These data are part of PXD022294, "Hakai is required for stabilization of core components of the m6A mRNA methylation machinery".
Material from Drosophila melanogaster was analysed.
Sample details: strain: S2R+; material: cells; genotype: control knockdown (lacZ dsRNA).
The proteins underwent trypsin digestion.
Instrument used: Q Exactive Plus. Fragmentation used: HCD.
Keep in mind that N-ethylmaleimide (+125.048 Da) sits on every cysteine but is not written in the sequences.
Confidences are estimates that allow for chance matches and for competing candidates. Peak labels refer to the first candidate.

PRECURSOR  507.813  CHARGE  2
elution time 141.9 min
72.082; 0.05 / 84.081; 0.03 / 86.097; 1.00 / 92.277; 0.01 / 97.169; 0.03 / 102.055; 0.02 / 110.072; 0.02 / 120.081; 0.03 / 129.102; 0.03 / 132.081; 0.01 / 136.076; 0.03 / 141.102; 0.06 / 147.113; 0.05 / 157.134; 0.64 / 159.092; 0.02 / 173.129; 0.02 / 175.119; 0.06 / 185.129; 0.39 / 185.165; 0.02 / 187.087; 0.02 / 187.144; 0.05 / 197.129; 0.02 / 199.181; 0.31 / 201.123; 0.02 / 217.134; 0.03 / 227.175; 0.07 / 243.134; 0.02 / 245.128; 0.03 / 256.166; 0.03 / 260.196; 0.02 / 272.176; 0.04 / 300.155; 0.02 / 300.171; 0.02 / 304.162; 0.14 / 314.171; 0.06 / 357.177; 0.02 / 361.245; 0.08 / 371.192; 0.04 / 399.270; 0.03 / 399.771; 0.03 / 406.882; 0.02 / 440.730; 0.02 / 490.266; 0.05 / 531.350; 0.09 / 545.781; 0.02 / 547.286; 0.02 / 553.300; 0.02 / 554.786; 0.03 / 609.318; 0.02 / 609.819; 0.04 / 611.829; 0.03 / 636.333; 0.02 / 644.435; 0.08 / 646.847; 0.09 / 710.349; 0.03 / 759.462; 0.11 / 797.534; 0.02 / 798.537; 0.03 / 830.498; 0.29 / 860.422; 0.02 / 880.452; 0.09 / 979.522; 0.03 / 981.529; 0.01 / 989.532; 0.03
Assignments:
ion	m/z
y1 +K	147.11
y2 +L	260.20
y3 +T	361.25
y5 +GI	531.35
y6 +I	644.44
y7 +D	759.46
y8 +A	830.50
b2 +AL	185.13
b3 +A	256.17
b4 +D	371.19
y1-H2O	129.10
a2	157.13
int. LAD	300.16
int. ADIG	357.18
imm(K-NH3)	84.08
imm(L/I)	86.10
Likeliest peptide: ALADIGITLK
Reliability: 99%
Molecular formula: C46H83N11O14
Calculated monoisotopic mass: 1013.6121 Da
Bonds covered: 7 of 9
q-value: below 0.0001
Taxon: Drosophila melanogaster
Residues whose order the peaks leave open: A1-L2, G6-I7
Likely co-fragmented peptide: LIALEVGLYKDER (3+), giving y1 175.12, b2 227.18, y2 304.16, y4 547.29, y5 710.35, y7 880.45, y8 979.52